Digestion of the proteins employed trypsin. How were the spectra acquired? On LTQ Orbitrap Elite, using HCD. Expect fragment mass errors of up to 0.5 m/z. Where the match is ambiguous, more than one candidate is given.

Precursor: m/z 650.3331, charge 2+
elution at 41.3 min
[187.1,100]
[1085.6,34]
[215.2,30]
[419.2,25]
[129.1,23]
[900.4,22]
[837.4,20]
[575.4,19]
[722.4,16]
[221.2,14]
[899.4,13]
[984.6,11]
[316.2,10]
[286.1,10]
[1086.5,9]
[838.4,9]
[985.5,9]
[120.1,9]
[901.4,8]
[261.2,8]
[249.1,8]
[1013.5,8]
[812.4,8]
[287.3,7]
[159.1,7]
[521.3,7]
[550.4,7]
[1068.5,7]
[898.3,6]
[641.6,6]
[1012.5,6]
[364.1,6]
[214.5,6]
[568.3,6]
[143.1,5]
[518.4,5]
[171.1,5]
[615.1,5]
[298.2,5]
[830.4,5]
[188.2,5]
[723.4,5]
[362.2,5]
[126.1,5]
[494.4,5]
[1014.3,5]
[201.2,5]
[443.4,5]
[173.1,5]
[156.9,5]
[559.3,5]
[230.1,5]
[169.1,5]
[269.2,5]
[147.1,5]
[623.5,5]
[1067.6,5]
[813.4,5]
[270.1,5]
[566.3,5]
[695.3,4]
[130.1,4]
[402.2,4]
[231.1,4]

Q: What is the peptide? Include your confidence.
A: TLTFDFGVGTKN
P(correct): 99%

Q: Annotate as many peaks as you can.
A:
mz,ion
120.1,immonium F
187.1,a2
215.2,b2
261.2,y2
298.2,b3-H2O
316.2,b3
362.2,y3
402.2,y4-NH3
419.2,y4 or y8²⁺
518.4,y5
550.4,a5
575.4,y6
722.4,y7
723.4,y7 iso1
837.4,y8
838.4,y8 iso1
984.6,y9
1067.6,y10-H2O
1068.5,y10-NH3
1085.6,y10
1086.5,y10 iso1

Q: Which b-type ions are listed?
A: b2 and b3.

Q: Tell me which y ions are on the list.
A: y2, y3, y5, y6, y7, y8, y9 and y10.

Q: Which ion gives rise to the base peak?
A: Ion a2 is the peak at m/z 187.1: the first 2 residues (TL), charge 1+, minus CO.